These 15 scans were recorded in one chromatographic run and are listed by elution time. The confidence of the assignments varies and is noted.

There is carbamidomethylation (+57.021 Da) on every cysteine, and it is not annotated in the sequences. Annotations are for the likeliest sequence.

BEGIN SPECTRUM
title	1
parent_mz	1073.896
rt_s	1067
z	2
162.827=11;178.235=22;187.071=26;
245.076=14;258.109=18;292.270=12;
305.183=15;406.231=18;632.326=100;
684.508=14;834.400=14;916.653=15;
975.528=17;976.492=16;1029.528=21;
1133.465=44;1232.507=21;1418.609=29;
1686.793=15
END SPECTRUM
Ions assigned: 187.071 is int GE, 245.076 is int ED, 258.109 is b(3), 305.183 is y(3), 406.231 is y(4), 632.326 is y(6), 1133.465 is y(11)-H3PO4
Assignment: AGEEDEGEVDS(+79.97)DSDPETSAK
Estimated confidence: likely
Other contenders: AGEEDEGEVDSDS(+79.97)DPETSAK (long shot)
Too few site-determining ions to place the modification firmly.
Taxon: Mus musculus

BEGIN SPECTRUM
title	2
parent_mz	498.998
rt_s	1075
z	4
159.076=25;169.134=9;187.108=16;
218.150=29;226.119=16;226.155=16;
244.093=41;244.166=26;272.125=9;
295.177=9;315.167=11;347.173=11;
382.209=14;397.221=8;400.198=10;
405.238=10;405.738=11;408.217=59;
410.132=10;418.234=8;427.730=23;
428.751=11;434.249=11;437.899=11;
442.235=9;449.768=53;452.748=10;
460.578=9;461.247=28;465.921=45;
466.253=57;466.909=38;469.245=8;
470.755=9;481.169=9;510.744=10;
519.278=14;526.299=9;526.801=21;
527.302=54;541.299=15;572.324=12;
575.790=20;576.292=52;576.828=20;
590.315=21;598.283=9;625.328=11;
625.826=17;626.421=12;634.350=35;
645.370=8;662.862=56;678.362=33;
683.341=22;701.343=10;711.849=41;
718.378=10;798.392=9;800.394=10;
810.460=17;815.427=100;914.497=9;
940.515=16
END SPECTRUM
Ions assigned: 159.076 is b(2), 218.150 is y(2), 272.125 is int AEA, 408.217 is y(8)(2+), 418.234 is y(4), 469.245 is int PQATA, 519.278 is y(5), 541.299 is int PDTKV, 572.324 is y(11)(2+), 590.315 is y(6), 598.283 is int PQATAE, 678.362 is y(13)(2+), 701.343 is y(7)-NH3, 718.378 is y(7), 798.392 is y(8)-NH3, 815.427 is y(8), 914.497 is y(9)
Assignment: SASS(+79.97)PKPDTKVPQATAEAK
Estimated confidence: likely
Other contenders: SAS(+79.97)SPKPDTKVPQATAEAK (long shot)
Too few site-determining ions to place the modification firmly.
Taxon: Mus musculus

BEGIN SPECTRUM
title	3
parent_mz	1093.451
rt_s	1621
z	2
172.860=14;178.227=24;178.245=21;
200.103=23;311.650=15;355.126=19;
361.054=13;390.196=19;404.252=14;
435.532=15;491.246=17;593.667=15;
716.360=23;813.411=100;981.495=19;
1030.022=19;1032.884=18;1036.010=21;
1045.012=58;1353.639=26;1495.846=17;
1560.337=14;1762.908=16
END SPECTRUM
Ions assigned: 200.103 is b(2), 390.196 is y(3), 491.246 is y(4), 716.360 is y(6), 813.411 is y(7), 981.495 is y(9)-H3PO4, 1353.639 is y(13)-H3PO4
Assignment: AQENYEGGEEVS(+79.97)PPQTKDQ
Estimated confidence: very likely
Calculated monoisotopic mass: 2184.8849 Da; Taxon: Mus musculus; Order not fixed by the main ion series: A1-Q2, E3-S12, P14-Q15, K17-Q19

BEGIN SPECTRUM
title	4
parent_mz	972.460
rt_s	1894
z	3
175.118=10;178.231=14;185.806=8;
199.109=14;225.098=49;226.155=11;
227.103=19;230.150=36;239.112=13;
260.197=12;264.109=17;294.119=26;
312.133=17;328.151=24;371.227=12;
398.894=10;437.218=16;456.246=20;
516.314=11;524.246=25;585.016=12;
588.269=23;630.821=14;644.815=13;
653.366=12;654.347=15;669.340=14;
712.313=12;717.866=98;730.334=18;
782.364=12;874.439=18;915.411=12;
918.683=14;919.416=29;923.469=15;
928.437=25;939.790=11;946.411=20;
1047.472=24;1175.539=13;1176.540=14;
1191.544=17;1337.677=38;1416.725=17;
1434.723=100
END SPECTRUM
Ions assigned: 199.109 is int PT, 225.098 is b(2), 226.155 is int KP, 227.103 is int PE, 230.150 is int TK, 239.112 is int TH, 260.197 is y(2), 294.119 is b(3)-H2O, 312.133 is b(3), 328.151 is int TPE, 371.227 is y(3)-NH3, 456.246 is int PETK, 516.314 is y(4), 653.366 is y(5), 654.347 is int PTPETK, 669.340 is y(11)(2+), 717.866 is y(12)(2+), 730.334 is b(7)-H3PO4, 928.437 is b(9)-H3PO4, 939.790 is prec-H3PO4(3+), 1337.677 is y(11), 1416.725 is y(12)-H2O, 1434.723 is y(12)
Assignment: SHSPTHT(+79.97)PTPETKPPTEDELHQQIK
Estimated confidence: toss-up
Other contenders: SHSPTHTPT(+79.97)PETKPPTEDELHQQIK (long shot); SHS(+79.97)PTHTPTPETKPPTEDELHQQIK (long shot); SHSPT(+79.97)HTPTPETKPPTEDELHQQIK (long shot)
Too few site-determining ions to place the modification firmly.
Taxon: Mus musculus

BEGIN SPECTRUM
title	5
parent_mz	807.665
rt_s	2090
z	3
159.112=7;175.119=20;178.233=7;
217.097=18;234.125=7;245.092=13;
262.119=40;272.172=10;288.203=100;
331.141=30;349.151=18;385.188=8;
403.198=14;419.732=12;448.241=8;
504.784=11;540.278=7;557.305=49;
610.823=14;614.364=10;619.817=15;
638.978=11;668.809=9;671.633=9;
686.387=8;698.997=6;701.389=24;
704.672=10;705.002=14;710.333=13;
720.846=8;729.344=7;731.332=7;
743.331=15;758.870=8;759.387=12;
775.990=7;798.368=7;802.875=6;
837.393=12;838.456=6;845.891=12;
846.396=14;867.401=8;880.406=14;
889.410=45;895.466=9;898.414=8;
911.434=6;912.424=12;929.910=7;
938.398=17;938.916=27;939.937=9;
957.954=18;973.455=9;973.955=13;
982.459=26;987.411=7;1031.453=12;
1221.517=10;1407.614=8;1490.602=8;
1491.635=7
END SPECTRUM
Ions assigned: 175.119 is y(1), 234.125 is a(2), 245.092 is b(2)-NH3, 262.119 is b(2), 288.203 is y(2), 331.141 is b(3)-H2O, 349.151 is b(3), 540.278 is y(5)-NH3, 557.305 is y(5), 668.809 is y(12)-H3PO4(2+), 798.368 is y(8)-H3PO4, 938.398 is y(17)-H3PO4(2+), 987.411 is b(9), 1031.453 is y(19)-H3PO4(2+)
Assignment: FNSVSSYSDSRKS(+79.97)S(+79.97)GDGPDLR
Estimated confidence: toss-up
Other contenders: FNSVSSYSDS(+79.97)RKSS(+79.97)GDGPDLR (long shot); FNSVSSYSDS(+79.97)RKS(+79.97)SGDGPDLR (long shot)
Too few site-determining ions to place the modification firmly.

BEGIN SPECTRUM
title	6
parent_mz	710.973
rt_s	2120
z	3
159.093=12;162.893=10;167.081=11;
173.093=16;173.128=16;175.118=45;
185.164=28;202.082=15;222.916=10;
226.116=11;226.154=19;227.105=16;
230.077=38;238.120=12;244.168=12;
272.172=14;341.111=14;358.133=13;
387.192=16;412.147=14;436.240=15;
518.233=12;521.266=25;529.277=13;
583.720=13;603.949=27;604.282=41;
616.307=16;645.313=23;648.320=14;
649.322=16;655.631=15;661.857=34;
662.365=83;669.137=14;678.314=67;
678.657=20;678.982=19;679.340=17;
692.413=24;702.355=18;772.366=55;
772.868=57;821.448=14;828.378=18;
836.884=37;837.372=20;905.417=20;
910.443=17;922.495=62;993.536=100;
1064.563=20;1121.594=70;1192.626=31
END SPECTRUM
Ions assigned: 159.093 is immonium W, 167.081 is b(2)-H3PO4, 175.118 is y(1), 230.077 is b(4)(2+), 436.240 is y(8)(2+), 529.277 is y(9)(2+), 603.949 is y(17)(3+), 604.282 is y(17)(3+) 13C, 678.314 is prec-H3PO4(3+), 679.340 is y(13)(2+), 772.366 is y(15)(2+), 772.868 is y(15)(2+) 13C, 828.378 is y(16)-NH3(2+), 836.884 is y(16)(2+), 905.417 is y(17)(2+)
Assignment: S(+79.97)PGHEGEGGGEWPGISGERR
Estimated confidence: very likely
Calculated monoisotopic mass: 2129.8916 Da; Taxon: Mus musculus; Order not fixed by the main ion series: S1-G3, G6-E7, G8-E11, P13-R19
Likely co-fragmented peptide: DNAGAATEEFIKR, 2+, precursor 711.35. Ions: 358.133 is b(4), 692.413 is y(5), 821.448 is y(6), 922.495 is y(7), 993.536 is y(8), 1121.594 is y(10), 1192.626 is y(11)

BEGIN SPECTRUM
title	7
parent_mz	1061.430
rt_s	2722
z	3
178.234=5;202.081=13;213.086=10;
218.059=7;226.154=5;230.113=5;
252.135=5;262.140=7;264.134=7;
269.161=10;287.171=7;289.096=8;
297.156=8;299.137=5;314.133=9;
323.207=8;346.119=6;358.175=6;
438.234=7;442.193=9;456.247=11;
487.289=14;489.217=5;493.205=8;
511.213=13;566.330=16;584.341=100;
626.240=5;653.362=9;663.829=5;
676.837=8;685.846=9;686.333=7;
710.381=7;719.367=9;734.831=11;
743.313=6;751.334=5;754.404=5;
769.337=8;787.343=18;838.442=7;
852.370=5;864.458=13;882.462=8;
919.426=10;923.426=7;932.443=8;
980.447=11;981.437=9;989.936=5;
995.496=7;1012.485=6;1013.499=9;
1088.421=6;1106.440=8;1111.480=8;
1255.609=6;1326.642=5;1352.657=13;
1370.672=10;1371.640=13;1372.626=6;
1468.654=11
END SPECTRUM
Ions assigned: 202.081 is b(3), 213.086 is int DP, 218.059 is int GC, 226.154 is int PK, 230.113 is int QT, 262.140 is y(2), 289.096 is int CQ, 297.156 is b(4)-H2O, 314.133 is int TDP, 323.207 is int PPK, 346.119 is int GCQ, 358.175 is int PPY, 438.234 is int PPKD, 442.193 is int PDTQ, 487.289 is y(4), 489.217 is int PPYM, 566.330 is y(5)-H2O, 584.341 is y(5), 653.362 is y(6)-H3PO4, 685.846 is y(13)-H3PO4(2+), 734.831 is y(13)(2+), 743.313 is b(8)-H2O, 751.334 is y(6), 754.404 is y(7)-H3PO4, 769.337 is y(14)-H3PO4(2+), 882.462 is y(9)-H3PO4, 923.426 is y(8), 980.447 is y(9), 989.936 is y(18)-H3PO4(2+), 1013.499 is y(10)-H3PO4, 1088.421 is b(11)-H2O, 1106.440 is b(11), 1111.480 is y(10), 1370.672 is y(13)-H3PO4, 1468.654 is y(13)
Assignment: GGSLGCQTETDPDTQS(+79.97)PPYMGATS(+79.97)PPKDK
Estimated confidence: very likely
Calculated monoisotopic mass: 3181.2658 Da; Taxon: Mus musculus; Order not fixed by the main ion series: G1-S3, L4-D11, P12-S16, P17-Y19, A22-T23, P26-K27, D28-K29

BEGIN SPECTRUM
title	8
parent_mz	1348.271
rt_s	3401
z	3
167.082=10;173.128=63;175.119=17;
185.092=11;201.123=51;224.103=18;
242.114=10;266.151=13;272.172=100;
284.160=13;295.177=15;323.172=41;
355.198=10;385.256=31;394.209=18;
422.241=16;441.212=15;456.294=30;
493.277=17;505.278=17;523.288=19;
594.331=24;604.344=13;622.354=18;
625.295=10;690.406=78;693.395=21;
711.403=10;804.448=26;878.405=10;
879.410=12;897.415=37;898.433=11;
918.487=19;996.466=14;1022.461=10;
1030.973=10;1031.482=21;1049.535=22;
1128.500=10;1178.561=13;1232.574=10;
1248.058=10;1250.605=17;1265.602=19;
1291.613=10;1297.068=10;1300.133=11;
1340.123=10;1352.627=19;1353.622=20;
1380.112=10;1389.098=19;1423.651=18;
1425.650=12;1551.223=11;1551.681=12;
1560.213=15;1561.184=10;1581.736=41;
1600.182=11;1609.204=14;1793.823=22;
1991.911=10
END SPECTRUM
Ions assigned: 167.082 is int PS-H2O, 173.128 is a(2), 175.119 is y(1), 185.092 is int PS, 201.123 is b(2), 224.103 is int GPS-H2O, 242.114 is int GPS, 266.151 is int PSV-H2O, 272.172 is y(2), 284.160 is int PSV, 355.198 is int PSVA, 385.256 is y(3), 394.209 is y(7)-NH3(2+), 441.212 is int PGNTA, 456.294 is y(4), 523.288 is b(6)-H2O, 622.354 is b(7)-H2O, 690.406 is y(6), 693.395 is b(8)-H2O, 711.403 is b(8), 804.448 is y(7), 897.415 is y(17)(2+), 918.487 is y(8), 996.466 is y(19)(2+), 1030.973 is y(20)-H3PO4(2+), 1031.482 is y(20)-H3PO4(2+) 13C, 1049.535 is y(9), 1178.561 is y(10), 1265.602 is y(11), 1352.627 is y(12), 1353.622 is y(12) 13C, 1581.736 is y(15), 1793.823 is y(17), 1991.911 is y(19)
Assignment: TVVGPSVAPGNTAPS(+79.97)PSSPTS(+79.97)PTPDGTASSEMNNPHAIPR
Estimated confidence: long shot
Other contenders: TVVGPSVAPGNTAPSPSS(+79.97)PTS(+79.97)PTPDGTASSEMNNPHAIPR (long shot); TVVGPSVAPGNT(+79.97)APSPSSPTS(+79.97)PTPDGTASSEMNNPHAIPR (long shot); TVVGPSVAPGNTAPS(+79.97)PSS(+79.97)PTSPTPDGTASSEMNNPHAIPR (long shot)
Too few site-determining ions to place the modification firmly.

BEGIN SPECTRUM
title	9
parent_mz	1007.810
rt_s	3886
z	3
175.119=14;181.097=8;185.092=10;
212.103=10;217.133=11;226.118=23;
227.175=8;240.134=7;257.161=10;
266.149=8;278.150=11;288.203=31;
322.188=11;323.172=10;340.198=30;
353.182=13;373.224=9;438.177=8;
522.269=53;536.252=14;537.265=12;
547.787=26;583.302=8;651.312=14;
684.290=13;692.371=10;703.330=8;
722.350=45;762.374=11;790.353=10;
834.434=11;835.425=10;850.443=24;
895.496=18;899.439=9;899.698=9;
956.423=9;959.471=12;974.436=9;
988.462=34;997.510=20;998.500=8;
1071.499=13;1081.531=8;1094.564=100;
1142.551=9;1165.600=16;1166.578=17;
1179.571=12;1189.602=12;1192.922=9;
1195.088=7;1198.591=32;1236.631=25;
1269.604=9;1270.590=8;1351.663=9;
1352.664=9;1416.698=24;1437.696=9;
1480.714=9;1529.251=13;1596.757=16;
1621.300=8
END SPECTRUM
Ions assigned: 175.119 is y(1), 227.175 is b(2), 288.203 is y(2), 536.252 is y(9)-H3PO4(2+), 684.290 is y(11)(2+), 790.353 is y(6), 988.462 is y(8), 1071.499 is y(9)-H3PO4, 1269.604 is y(11)-H3PO4, 1437.696 is y(13)-H3PO4
Assignment: LLTPNPGYGTQVGTSPAPTT(+79.97)PTEEEDLR
Estimated confidence: very likely
Calculated monoisotopic mass: 3020.4016 Da; Taxon: Mus musculus; Order not fixed by the main ion series: T3-A17, P18-T20, P21-T22, E23-D26

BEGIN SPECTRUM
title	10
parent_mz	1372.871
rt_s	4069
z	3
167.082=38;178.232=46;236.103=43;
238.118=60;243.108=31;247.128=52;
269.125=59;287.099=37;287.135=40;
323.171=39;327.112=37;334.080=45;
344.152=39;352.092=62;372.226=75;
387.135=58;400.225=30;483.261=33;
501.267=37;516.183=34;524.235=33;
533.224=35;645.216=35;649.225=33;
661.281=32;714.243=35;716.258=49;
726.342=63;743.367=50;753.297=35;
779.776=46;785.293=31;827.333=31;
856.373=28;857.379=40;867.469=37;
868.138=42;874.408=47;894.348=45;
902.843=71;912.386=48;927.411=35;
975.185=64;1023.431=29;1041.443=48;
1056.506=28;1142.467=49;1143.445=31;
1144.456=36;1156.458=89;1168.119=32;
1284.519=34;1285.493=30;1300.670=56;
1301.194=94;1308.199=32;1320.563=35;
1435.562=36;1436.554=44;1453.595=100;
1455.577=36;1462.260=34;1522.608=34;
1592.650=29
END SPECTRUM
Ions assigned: 247.128 is y(2), 269.125 is b(4)-H2O, 287.135 is b(4), 334.080 is int PSS(+79.97)-H2O, 352.092 is int PSS(+79.97), 387.135 is int PCE, 483.261 is b(6)-H2O, 501.267 is b(6), 645.216 is int PCEEE, 649.225 is int PSS(+79.97)PAE, 716.258 is int PCEEEA, 726.342 is b(8)-NH3, 743.367 is b(8), 857.379 is b(9)-NH3, 874.408 is b(9), 1056.506 is b(11)-H2O, 1284.519 is y(11), 1435.562 is y(13)-NH3, 1436.554 is y(13)-NH3 13C
Assignment: AASGITNQMSIDELS(+79.97)PCEEEAPSS(+79.97)PAEDEHNQNGNLD
Estimated confidence: long shot
Other contenders: AASGITNQMSIDELS(+79.97)PCEEEAPS(+79.97)SPAEDEHNQNGNLD (long shot); AASGITNQMSIDELSPCEEEAPS(+79.97)S(+79.97)PAEDEHNQNGNLD (long shot)
Too few site-determining ions to place the modification firmly.

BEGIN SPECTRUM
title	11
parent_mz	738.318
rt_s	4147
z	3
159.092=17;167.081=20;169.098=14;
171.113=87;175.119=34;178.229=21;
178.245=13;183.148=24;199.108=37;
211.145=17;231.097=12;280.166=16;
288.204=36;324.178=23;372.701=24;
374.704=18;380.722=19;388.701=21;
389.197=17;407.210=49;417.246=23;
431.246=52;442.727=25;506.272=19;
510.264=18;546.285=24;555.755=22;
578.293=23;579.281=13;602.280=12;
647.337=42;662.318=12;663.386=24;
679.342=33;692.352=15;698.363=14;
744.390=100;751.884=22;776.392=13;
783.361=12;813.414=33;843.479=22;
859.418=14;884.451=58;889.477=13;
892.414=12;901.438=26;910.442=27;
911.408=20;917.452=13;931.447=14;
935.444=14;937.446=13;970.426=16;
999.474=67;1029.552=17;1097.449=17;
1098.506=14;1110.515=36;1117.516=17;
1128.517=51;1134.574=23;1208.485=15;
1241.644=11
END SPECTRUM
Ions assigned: 171.113 is a(2), 175.119 is y(1), 183.148 is int PI-CO, 199.108 is b(2), 211.145 is int PI, 231.097 is int TE, 288.204 is y(2), 372.701 is y(6)(2+), 407.210 is y(7)-H3PO4(2+), 417.246 is y(3), 442.727 is y(8)-H3PO4(2+), 546.285 is y(4), 647.337 is y(5), 679.342 is b(7)-H3PO4, 744.390 is y(6), 776.392 is b(8)-H3PO4, 813.414 is y(7)-H3PO4, 884.451 is y(8)-H3PO4, 889.477 is b(9)-H3PO4, 970.426 is b(9)-NH3, 999.474 is y(9)-H3PO4, 1097.449 is y(9), 1128.517 is y(10)-H3PO4, 1208.485 is y(10)-H2O
Assignment: TPPSNLS(+79.97)PIEDAS(+79.97)PTEELR
Estimated confidence: very likely
Other contenders: TPPS(+79.97)NLSPIEDAS(+79.97)PTEELR (long shot)
Too few site-determining ions to place the modification firmly.
Calculated monoisotopic mass: 2211.9338 Da; Order not fixed by the main ion series: T1-P2, P3-E10, D11-S13

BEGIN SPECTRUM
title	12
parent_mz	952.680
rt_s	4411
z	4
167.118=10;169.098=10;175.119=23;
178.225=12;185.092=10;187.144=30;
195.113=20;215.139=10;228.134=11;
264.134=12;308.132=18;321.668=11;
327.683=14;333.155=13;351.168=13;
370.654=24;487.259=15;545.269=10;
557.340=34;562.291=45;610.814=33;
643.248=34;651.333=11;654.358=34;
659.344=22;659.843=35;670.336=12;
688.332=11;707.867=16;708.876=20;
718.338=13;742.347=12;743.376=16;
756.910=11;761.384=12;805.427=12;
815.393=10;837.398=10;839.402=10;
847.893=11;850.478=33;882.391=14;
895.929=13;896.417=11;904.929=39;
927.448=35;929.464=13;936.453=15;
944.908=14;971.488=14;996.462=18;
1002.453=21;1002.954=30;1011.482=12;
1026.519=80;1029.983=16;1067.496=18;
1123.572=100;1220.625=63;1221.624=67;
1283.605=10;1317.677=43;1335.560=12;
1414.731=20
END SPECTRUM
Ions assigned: 167.118 is int PP-CO, 169.098 is int PA, 175.119 is y(1), 185.092 is int PS, 187.144 is a(2), 195.113 is int PP, 215.139 is b(2), 557.340 is y(5), 562.291 is y(10)(2+), 610.814 is y(11)(2+), 643.248 is int PPSS(+79.97)PP, 659.344 is y(12)(2+), 659.843 is y(12)(2+) 13C, 707.867 is y(13)(2+), 929.464 is y(8), 1026.519 is y(9), 1123.572 is y(10), 1220.625 is y(11), 1221.624 is y(11) 13C, 1317.677 is y(12), 1414.731 is y(13)
Assignment: TLGSQSFNTSDSTMLT(+79.97)PPSS(+79.97)PPPPPPPNEEPATLR
Estimated confidence: long shot
Other contenders: TLGSQSFNTSDS(+79.97)TMLTPPSS(+79.97)PPPPPPPNEEPATLR (long shot); TLGSQSFNTS(+79.97)DSTMLTPPSS(+79.97)PPPPPPPNEEPATLR (long shot)
Too few site-determining ions to place the modification firmly.

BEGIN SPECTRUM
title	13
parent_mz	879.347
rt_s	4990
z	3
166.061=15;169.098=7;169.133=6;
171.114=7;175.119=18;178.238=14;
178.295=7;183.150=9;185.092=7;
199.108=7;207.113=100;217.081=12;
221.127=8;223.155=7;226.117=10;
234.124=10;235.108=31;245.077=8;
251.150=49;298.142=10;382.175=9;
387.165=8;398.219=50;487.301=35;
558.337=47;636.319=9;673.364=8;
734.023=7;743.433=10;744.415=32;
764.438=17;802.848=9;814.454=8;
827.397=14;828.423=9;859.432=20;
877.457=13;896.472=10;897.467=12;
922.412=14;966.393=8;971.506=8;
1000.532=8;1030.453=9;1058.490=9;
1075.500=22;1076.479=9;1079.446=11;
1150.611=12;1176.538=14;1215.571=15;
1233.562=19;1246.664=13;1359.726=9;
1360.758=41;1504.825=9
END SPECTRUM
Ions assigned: 175.119 is y(1), 207.113 is a(2), 235.108 is b(2), 382.175 is b(3), 487.301 is y(4), 558.337 is y(5), 673.364 is y(6), 859.432 is y(8), 1058.490 is y(10)-NH3, 1075.500 is y(10), 1176.538 is y(11), 1215.571 is y(12)-H2O, 1233.562 is y(12)
Assignment: SFFTDGS(+79.97)LDS(+79.97)WGTSEDADAPSKR
Estimated confidence: long shot
Other contenders: SFFT(+79.97)DGS(+79.97)LDSWGTSEDADAPSKR (long shot); SFFT(+79.97)DGSLDS(+79.97)WGTSEDADAPSKR (long shot)
Too few site-determining ions to place the modification firmly.
Taxon: Mus musculus

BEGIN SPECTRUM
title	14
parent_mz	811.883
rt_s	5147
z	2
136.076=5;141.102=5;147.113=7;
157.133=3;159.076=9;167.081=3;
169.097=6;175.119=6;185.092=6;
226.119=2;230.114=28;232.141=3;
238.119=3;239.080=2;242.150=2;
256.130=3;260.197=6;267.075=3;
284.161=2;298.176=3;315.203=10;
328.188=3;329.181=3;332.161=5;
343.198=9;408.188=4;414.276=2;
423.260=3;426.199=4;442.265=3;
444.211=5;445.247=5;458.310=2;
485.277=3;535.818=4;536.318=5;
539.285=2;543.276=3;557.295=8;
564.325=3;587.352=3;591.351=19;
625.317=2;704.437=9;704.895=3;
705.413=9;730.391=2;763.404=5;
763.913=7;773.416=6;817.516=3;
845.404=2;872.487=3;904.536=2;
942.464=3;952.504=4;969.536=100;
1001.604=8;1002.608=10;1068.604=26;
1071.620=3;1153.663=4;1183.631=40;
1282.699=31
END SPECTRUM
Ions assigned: 136.076 is immonium Y, 147.113 is y(1), 169.097 is b(2)-H3PO4, 239.080 is a(2), 256.130 is b(3)-H3PO4, 260.197 is y(2), 267.075 is b(2), 423.260 is y(3), 535.818 is y(10)-H3PO4(2+), 591.351 is y(5), 704.437 is y(6), 817.516 is y(7), 1001.604 is y(9), 1002.608 is y(9) 13C
Assignment: S(+79.97)VSTS(+79.97)PSILPAYLK
Estimated confidence: very likely
Calculated monoisotopic mass: 1621.7406 Da; Taxon: Mus musculus; Order not fixed by the main ion series: S1-V2, S3-S5, P6-S7, P10-A11

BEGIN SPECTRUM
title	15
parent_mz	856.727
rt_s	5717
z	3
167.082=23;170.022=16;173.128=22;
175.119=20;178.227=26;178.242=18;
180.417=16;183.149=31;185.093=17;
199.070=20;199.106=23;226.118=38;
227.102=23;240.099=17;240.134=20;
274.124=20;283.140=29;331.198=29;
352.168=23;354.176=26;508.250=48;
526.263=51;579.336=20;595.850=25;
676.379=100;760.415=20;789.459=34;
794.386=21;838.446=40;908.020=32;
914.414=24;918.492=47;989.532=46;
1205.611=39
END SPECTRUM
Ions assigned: 175.119 is y(1), 579.336 is y(5), 676.379 is y(6), 789.459 is y(7), 918.492 is y(8), 989.532 is y(9), 1205.611 is y(11)
Assignment: LS(+79.97)YASAESLETMSEAELPLGFSR
Estimated confidence: long shot
Other contenders: LSY(+79.97)ASAESLETMSEAELPLGFSR (long shot); LSYAS(+79.97)AESLETMSEAELPLGFSR (long shot); LSYASAES(+79.97)LETMSEAELPLGFSR (long shot)
Too few site-determining ions to place the modification firmly.
Taxon: Mus musculus

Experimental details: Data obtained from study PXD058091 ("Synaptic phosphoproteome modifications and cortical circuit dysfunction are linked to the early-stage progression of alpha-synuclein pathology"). This sample is of Mus musculus origin. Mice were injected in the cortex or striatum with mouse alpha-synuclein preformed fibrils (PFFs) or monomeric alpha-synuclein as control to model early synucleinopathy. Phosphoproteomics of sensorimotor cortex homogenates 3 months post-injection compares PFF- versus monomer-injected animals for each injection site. Sample conditions: strain: C57; material: sensorimotor cortex homogenate; treatment: monomeric alpha-synuclein (control); time: 3 months post-injection; extract: phosphopeptide enrichment (PolyMAC). Cleaved with trypsin. MS2 spectra: HCD, acquired on Orbitrap Fusion Lumos.